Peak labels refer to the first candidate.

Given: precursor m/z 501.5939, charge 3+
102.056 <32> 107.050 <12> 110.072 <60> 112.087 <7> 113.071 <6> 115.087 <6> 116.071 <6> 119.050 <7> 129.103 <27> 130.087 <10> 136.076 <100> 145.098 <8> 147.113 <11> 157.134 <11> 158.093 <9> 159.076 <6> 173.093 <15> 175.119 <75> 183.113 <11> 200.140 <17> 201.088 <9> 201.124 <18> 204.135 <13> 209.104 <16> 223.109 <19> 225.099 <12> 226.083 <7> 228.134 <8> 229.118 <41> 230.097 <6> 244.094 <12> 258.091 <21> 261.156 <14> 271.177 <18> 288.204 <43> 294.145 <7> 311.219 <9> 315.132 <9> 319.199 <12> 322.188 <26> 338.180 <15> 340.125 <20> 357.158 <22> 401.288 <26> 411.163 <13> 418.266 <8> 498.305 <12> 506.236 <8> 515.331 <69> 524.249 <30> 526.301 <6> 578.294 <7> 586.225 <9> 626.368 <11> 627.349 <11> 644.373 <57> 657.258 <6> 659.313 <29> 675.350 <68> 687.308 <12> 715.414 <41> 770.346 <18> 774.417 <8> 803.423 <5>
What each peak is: y1 +R at 175.119, y2 +L at 288.204, y3 +I at 401.288, y4 +N at 515.331, y5 +E at 644.373, y6 +A at 715.414, b3 +LAH at 322.188, b5 +SD at 524.249, b6 +Y at 687.308, y1-17 at 158.093, y2-17 at 271.177, y4-17 at 498.305, y5-18 at 626.368, y5-17 at 627.349, b5-18 at 506.236, b7-18 at 770.346, a2 at 157.134, a6 at 659.313, int TA-28 at 145.098, int TA at 173.093, int NI-28 at 200.140, int AE at 201.088, int AH at 209.104, int HS at 225.099, int EN-18 at 226.083, int NI at 228.134, int EN at 244.094, int AEN at 315.132, int HSD at 340.125, int AHSD at 411.163, E immonium at 102.056, H immonium at 110.072, R-17 immonium at 112.087, Y immonium at 136.076
First choice: LAHSDYTAENILR
Reliability: 99%
Modified residues: none; Share of listed intensity explained: 67%; Bond coverage: 9 of 12; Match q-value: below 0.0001; From protein: Uncharacterized protein (HMPREF9195_01627, A0AA87NLZ3); Residues: 67-79; Neutral mass: 1501.760 Da; Residues the ladder does not order: L1-H3, S4-D5
Looks chimeric with: IDVPC(+57.02)VTAK (2+), giving y1 at 147.113, b2 at 229.118, y3 at 319.199, y4 at 418.266, y5 at 578.294, y6 at 675.350, y7 at 774.417

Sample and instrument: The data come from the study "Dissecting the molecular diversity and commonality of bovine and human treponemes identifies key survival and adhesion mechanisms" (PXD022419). Conditions of this sample: material: cell pellet. The enzyme used for digestion was trypsin. MS/MS acquired on Q Exactive.